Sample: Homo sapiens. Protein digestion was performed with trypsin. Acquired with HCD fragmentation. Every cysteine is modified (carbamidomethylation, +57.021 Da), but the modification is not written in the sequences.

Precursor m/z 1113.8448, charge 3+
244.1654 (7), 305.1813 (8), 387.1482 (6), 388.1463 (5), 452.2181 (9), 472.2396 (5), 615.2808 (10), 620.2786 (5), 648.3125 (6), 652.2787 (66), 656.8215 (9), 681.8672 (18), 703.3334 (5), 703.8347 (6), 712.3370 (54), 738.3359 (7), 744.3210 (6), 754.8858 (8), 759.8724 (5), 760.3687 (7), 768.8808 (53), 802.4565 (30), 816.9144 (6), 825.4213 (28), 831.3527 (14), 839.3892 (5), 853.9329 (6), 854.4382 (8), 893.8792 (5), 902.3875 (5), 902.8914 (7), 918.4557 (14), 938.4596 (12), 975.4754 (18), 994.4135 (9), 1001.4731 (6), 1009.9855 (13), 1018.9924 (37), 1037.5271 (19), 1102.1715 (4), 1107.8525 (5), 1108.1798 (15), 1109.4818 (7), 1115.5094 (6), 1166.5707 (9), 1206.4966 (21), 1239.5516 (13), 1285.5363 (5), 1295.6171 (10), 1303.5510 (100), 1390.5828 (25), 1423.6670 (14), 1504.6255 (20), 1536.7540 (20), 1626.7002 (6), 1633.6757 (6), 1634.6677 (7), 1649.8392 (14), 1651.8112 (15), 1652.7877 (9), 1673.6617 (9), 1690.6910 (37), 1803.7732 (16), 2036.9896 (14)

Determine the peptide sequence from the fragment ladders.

Precursor neutral mass is 3338.513 Da (m/z 1113.8448, charge state 3+).

The y ions, taken from the C-terminus, build up from water plus a proton (19.018):
y ion 305.1813: +286.1635 = a gap, left open
y ion 452.2181: +147.0368 = M(+15.99)
y ion 615.2808: +163.0627 = Y
y ion 744.3210: +129.0402 = E
y ion 831.3527: +87.0317 = S
y ion 994.4135: +163.0608 = Y
y ion 1206.4966: +212.0831 = a gap that could be D + P
y ion 1303.5510: +97.0544 = P
y ion 1390.5828: +87.0318 = S
y ion 1504.6255: +114.0427 = N
y ion 1633.6757: +129.0502 = E
y ion 1690.6910: +57.0153 = G
y ion 1803.7732: +113.0822 = L/I
Last y -> MH+ (whole peptide): 1535.75 = a gap, left open

Reading from the N-terminal end, the b series starts at a proton (1.007):
b ion 472.2396: +471.2323 = a gap, left open
b ion 738.3359: +266.0963 = a gap that could be E + H
b ion 839.3892: +101.0533 = T
b ion 938.4596: +99.0704 = V
b ion 1037.5271: +99.0675 = V
b ion 1166.5707: +129.0436 = E
b ion 1295.6171: +129.0464 = E
b ion 1423.6670: +128.0499 = Q
b ion 1536.7540: +113.0870 = L/I
b ion 1649.8392: +113.0852 = L/I
b ion 2036.9896: +387.1504 = a gap, left open

Together the steps give (471.2323 Da)(266.0963 Da)TVVEEQLLGENSP(212.0831 Da)YSEYM(+15.99)(286.1635 Da), with each open stretch written as its mass. Leu and Ile weigh the same, so both are written L.

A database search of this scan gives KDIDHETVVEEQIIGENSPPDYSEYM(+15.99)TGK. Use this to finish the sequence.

471.2323 = KDID (calculated 471.233)
266.0963 = HE (calculated 266.102)
212.0831 = PD (calculated 212.080)
286.1635 = TGK (calculated 286.164)
Calculated mass 3338.514 Da; observed 3338.513 Da.

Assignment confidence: very strong, 99%
Peak labels: y3 = 305.1813; internal EEQ = 387.1482; internal GENS = 388.1463; y4 = 452.2181; b4 = 472.2396; y5 = 615.2808; y11-CH4SO²⁺ = 620.2786; b11²⁺ = 648.3125; y11²⁺ = 652.2787; b12-H2O²⁺ = 703.3334; b12-H2O²⁺ isotope = 703.8347; b12²⁺ = 712.3370; b6 = 738.3359; y6 = 744.3210; b13-H2O²⁺ = 759.8724; b13-NH3²⁺ = 760.3687; b13²⁺ = 768.8808; b14-NH3²⁺ = 816.9144; b14²⁺ = 825.4213; y7 = 831.3527; b7 = 839.3892; b15²⁺ = 853.9329; b15²⁺ isotope = 854.4382; y16-NH3²⁺ = 893.8792; y16²⁺ = 902.3875; y16²⁺ isotope = 902.8914; b16²⁺ = 918.4557; b8 = 938.4596; b17²⁺ = 975.4754; y8 = 994.4135; b18-H2O²⁺ = 1009.9855; b18²⁺ = 1018.9924; b9 = 1037.5271; b10 = 1166.5707; y10 = 1206.4966; y11-CH4SO = 1239.5516; y11-H2O = 1285.5363; b11 = 1295.6171; y11 = 1303.5510; y12 = 1390.5828; b12 = 1423.6670; y13 = 1504.6255; b13 = 1536.7540; y15-CH4SO = 1626.7002; y14 = 1633.6757; y14 isotope = 1634.6677; b14 = 1649.8392; y15-NH3 = 1673.6617; y15 = 1690.6910; y16 = 1803.7732; b18 = 2036.9896